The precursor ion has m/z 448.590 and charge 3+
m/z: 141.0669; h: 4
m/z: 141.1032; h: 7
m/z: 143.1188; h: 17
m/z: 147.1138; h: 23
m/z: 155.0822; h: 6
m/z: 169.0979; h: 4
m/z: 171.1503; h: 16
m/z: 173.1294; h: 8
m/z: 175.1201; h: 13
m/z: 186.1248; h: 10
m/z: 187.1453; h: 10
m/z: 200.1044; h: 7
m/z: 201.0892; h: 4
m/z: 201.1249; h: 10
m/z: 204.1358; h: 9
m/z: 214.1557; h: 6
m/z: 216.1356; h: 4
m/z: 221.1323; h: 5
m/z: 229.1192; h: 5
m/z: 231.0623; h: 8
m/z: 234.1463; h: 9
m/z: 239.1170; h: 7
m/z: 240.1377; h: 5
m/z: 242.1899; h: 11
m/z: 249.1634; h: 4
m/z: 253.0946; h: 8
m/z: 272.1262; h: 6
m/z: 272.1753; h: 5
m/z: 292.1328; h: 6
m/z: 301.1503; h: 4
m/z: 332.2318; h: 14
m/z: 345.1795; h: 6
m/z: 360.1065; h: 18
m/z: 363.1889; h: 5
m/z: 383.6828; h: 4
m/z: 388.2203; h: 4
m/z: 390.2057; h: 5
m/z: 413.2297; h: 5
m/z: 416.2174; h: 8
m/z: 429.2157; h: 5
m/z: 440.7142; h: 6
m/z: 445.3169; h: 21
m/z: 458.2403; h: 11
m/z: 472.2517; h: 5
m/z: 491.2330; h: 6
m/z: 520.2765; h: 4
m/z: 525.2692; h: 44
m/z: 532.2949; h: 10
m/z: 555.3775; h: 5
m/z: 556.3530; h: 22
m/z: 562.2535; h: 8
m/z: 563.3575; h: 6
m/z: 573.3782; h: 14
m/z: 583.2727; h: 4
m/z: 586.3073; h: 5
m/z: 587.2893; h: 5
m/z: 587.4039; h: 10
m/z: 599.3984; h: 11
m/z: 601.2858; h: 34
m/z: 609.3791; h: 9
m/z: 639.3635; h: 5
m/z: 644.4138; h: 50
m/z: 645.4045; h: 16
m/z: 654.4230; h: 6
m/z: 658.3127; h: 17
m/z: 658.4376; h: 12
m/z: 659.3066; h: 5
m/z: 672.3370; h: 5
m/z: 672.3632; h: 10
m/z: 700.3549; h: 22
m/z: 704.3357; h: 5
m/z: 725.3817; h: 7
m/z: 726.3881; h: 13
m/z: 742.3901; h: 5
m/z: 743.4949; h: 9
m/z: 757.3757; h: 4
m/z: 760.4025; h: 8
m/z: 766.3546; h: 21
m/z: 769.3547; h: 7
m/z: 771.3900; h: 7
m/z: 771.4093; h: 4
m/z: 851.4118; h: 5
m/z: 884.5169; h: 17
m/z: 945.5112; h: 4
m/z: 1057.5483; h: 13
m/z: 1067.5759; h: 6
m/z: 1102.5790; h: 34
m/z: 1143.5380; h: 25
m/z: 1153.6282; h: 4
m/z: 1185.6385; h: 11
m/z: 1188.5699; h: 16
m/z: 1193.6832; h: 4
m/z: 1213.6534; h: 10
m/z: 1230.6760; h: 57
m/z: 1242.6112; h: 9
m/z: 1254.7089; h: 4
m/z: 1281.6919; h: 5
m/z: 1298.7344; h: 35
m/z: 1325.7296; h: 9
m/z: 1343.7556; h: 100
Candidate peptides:
1) LKDDEVAQLK[Carbamidomethyl]K - 60%
2) LKDDEVAQLKK[Carbamidomethyl] - 15%
Precursor neutral mass: 1342.748 Da
Fragment matches (top candidate): parent+ (1343.7556), y10+ (1230.6760), y5+ (644.4138), b5+ (601.2858), y9+ (1102.5790), y1+ (147.1138), y4-NH3+ (556.3530), b6+ (700.3549), y3+ (445.3169), DDE internal (360.1065), y4+ (573.3782), y2+ (332.2318), b2+ (242.1899), a6+ (672.3632), y10-NH3+ (1213.6534), b7+ (771.3900), b5-H2O+ (583.2727), b5++ (301.1503)

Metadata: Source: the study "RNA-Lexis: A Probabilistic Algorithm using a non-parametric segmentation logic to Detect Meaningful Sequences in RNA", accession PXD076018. The analysed material came from Homo sapiens. The digest was prepared with trypsin. Note that the instrument was Orbitrap Exploris 480. Fragment peaks have been charge-reduced to 1+ wherever their charge could be determined.